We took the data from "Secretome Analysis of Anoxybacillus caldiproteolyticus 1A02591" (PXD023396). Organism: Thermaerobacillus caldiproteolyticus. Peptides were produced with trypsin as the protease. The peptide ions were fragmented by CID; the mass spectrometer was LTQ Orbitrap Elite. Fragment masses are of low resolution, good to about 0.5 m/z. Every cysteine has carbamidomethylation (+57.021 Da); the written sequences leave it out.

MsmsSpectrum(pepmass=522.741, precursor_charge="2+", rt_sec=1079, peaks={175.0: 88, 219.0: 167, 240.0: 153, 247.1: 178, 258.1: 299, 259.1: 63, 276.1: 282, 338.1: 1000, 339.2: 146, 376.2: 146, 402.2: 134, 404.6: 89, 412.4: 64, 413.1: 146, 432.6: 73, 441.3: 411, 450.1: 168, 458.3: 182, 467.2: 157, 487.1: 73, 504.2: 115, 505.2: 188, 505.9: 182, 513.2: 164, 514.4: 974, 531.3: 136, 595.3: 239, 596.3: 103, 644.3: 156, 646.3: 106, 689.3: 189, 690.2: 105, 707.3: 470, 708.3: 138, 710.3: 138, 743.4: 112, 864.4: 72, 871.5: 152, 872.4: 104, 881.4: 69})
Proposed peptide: YGNDKEYR - 99%
Calculated mass: 1043.4672 Da
Explained intensity: 41%
Bonds covered: 6 of 7
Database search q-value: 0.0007
Protein: Oligo-1,6-glucosidase (HNR31_001185, A0A7V9Z5H0)
Protein's organism: Thermaerobacillus caldiproteolyticus
Order not shown by the fragments: G2-N3
Labelled peaks: 175.0 -> y1, 338.1 -> y2, 441.3 -> y7 2+, 450.1 -> b4, 467.2 -> y3, 595.3 -> y4, 596.3 -> y4 isotope, 689.3 -> b6-H2O, 707.3 -> b6, 708.3 -> b6 isotope, 710.3 -> y5, 864.4 -> y7-NH3, 881.4 -> y7